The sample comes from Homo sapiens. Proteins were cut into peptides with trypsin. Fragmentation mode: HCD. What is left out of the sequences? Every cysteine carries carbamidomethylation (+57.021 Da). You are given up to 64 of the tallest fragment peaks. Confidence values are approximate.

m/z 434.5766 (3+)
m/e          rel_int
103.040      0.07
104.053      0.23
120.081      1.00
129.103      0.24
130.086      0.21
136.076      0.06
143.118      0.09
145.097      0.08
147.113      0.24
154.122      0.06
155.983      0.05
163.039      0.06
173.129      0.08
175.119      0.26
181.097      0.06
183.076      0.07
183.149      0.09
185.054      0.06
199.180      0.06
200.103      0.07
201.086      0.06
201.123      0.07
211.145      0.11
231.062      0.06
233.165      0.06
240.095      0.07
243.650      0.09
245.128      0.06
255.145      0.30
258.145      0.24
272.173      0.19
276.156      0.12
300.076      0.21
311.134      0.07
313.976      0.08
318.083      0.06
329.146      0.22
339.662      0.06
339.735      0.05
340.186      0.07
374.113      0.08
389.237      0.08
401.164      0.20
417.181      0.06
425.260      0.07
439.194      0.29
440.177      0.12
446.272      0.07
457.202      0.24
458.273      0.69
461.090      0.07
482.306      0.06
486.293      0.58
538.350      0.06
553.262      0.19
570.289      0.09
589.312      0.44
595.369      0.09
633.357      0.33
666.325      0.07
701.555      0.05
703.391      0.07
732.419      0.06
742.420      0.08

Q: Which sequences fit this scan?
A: QAEQLVFPLEK - 0.99

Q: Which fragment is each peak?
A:
imm F 120.081
y4 486.293
y5 633.357
b4-H2O 439.194
y1-H2O 129.103
y1 147.113
y2-H2O 258.145
b4 457.202
b3 329.146
y1-NH3 130.086
b5-NH3 553.262
b4-NH3 440.177
y2 276.156
internal PL 211.145
y4++ 243.650
b5 570.289
internal PL-CO 183.149
y3 389.237
b2 200.103
internal PLE 340.186
b2-NH3 183.076
b3-H2O 311.134
internal FP 245.128
internal AE 201.086

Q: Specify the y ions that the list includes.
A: y1, y2, y3, y4 and y5.